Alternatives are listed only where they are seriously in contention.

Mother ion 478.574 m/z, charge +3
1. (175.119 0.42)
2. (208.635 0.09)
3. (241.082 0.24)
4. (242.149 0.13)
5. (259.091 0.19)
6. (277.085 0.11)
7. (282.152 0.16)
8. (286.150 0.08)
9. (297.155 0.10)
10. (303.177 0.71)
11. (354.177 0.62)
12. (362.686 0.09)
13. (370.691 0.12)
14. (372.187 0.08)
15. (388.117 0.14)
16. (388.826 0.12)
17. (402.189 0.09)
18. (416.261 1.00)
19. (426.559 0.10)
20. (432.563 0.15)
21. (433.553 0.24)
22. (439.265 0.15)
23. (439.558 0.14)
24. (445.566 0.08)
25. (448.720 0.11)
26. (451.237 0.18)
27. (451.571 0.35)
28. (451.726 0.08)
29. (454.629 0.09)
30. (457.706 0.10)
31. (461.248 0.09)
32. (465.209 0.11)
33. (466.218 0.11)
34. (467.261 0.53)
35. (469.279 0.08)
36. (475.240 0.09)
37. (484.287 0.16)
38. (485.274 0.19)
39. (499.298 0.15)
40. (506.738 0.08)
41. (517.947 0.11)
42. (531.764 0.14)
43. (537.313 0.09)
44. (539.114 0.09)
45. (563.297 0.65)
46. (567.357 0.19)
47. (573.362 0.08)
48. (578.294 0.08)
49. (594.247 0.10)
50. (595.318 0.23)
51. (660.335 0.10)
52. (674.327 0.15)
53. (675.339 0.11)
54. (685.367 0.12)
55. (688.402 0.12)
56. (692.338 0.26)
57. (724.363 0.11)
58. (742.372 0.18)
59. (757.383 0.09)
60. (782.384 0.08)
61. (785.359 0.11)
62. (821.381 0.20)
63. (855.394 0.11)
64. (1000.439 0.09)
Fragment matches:
y1 175.12
y2 303.18
y3 416.26
y3^2 208.64
y4 563.30
y4^2 282.15
y5 692.34
y6 821.38
y8^2 531.76
b2 372.19
b3 485.27
b5 742.37
y2-NH3 286.15
y4-CH4SO 499.30
y5-H2O 674.33
y6-CH4SO 757.38
y6-H2O^2 402.19
y7-H2O^2 466.22
b2-H2O 354.18
b3-H2O 467.26
b4-H2O 595.32
b5-H2O 724.36
b5-H2O^2 362.69
b7-H2O 1000.44
int(EE-H2O) 241.08
int(LQ) 242.15
int(EE) 259.09
int(EM(+15.99)) 277.09
int(K(+114.04)LQ) 484.29
Match: EK(+114.04)LQEEM(+15.99)LQR - very high, 99%
Modified residues: a diglycine remnant of ubiquitin on K2 and oxidation on M7
Chemical formula: C58H100N18O22S
Explained intensity: 63%
Cleavages seen: 8 of 9
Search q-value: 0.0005
Species: Homo sapiens

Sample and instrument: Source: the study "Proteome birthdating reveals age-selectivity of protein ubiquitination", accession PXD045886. Organism of origin: Homo sapiens. Experimental condition: treatment: vehicle (DMSO). Digestion of the proteins employed trypsin. Tandem mass spectra were obtained on Orbitrap Fusion Lumos by means of HCD fragmentation.